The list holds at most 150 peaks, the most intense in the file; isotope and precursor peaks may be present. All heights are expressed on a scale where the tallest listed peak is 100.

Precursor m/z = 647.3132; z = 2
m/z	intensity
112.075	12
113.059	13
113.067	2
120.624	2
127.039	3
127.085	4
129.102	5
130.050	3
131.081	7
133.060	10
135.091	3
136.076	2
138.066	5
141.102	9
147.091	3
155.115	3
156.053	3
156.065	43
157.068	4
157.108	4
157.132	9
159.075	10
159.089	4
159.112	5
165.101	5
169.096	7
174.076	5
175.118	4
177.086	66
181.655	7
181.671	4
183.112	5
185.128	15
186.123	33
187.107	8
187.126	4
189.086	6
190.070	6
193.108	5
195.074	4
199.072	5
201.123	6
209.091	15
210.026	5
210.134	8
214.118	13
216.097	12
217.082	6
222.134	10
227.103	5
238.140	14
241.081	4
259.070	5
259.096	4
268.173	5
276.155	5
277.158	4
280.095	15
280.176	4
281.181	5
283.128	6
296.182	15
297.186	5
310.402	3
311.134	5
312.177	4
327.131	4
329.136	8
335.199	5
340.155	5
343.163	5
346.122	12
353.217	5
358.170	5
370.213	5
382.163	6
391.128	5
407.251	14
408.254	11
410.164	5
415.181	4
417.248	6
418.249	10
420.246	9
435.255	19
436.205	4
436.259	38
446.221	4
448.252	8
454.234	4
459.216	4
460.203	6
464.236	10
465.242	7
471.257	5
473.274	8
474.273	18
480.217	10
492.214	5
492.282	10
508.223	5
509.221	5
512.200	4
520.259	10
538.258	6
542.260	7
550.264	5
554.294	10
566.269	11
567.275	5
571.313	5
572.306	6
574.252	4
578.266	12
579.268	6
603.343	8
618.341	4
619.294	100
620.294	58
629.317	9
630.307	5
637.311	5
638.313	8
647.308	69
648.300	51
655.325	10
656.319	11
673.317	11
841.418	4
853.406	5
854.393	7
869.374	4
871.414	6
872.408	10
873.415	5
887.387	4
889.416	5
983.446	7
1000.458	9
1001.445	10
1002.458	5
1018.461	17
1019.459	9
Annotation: 177.086 y2 +SA | 276.155 y3 +V | 185.128 b2 +IA | 370.213 b4 +AN | 471.257 b5 +T | 572.306 b6 +T | 889.416 b9 +TSE | 1018.461 b10 +E | 159.075 y2-H2O | 454.234 b5-NH3 | 554.294 b6-H2O | 656.319 b7-NH3 | 871.414 b9-H2O | 872.408 b9-NH3 | 1000.458 b10-H2O | 1001.445 b10-NH3 | 157.132 a2 | 638.313 parent-H2O++ | 647.308 parent++ | 346.122 internal-SEE | 358.170 internal-AANT | 873.415 b9-NH3 M+1 | 1019.459 b10 M+1
Ranking:
1. IAANTTTSEEVSA 99%
Chemical formula: C52H88N14O24
Explained intensity: 23%
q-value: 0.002
Measured neutral mass: 1292.612 Da
Residues whose order the peaks leave open: I1-A2, A3-N4, T7-E9, S12-A13

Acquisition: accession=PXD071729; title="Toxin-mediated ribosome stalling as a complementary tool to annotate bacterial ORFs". Species sampled: Mycobacterium tuberculosis H37Rv. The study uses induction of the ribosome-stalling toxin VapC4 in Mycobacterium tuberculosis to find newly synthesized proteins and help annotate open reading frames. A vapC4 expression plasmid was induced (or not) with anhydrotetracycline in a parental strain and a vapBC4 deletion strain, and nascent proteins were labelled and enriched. The protease here was trypsin. The experiment used Orbitrap Eclipse as its mass spectrometer.